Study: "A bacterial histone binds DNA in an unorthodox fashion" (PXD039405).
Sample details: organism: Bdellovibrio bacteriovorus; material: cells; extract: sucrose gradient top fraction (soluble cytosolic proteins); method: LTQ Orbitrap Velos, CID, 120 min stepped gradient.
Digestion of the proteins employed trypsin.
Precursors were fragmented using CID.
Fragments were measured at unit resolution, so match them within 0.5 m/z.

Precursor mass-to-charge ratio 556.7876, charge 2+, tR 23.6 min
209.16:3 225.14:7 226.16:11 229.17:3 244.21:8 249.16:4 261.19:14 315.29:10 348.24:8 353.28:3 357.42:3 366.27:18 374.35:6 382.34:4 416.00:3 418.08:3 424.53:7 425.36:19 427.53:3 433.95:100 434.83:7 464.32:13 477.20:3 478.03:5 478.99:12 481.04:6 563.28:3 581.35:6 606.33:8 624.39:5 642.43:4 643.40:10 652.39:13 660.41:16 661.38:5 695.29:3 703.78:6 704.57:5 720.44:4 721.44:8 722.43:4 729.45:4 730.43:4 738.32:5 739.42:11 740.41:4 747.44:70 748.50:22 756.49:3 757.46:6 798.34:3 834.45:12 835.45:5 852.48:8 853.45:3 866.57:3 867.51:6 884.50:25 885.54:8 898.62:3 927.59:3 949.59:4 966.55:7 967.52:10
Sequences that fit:
1. VEHSQASINK | 99%
Calculated mass: 1111.5622 Da; Share of listed intensity explained: 69%; Cleavages seen: 8 of 9; Neutral mass: 1111.561 Da; Residues whose order the peaks leave open: V1-E2
Ion assignments:
229.17  b2
244.21  y2-NH3
261.19  y2
348.24  b3-H2O
366.27  b3
425.36  a4
433.95  y8-H2O++
563.28  b5-H2O
581.35  b5
624.39  a6
642.43  y6-H2O
643.40  y6-NH3
652.39  b6
660.41  y6
661.38  y6 iso1
721.44  b7-H2O
729.45  y7-H2O
739.42  b7
740.41  b7 iso1
747.44  y7
748.50  y7 iso1
834.45  b8-H2O
852.48  b8
853.45  b8 iso1
866.57  y8-H2O
867.51  y8-NH3
884.50  y8
885.54  y8 iso1
966.55  b9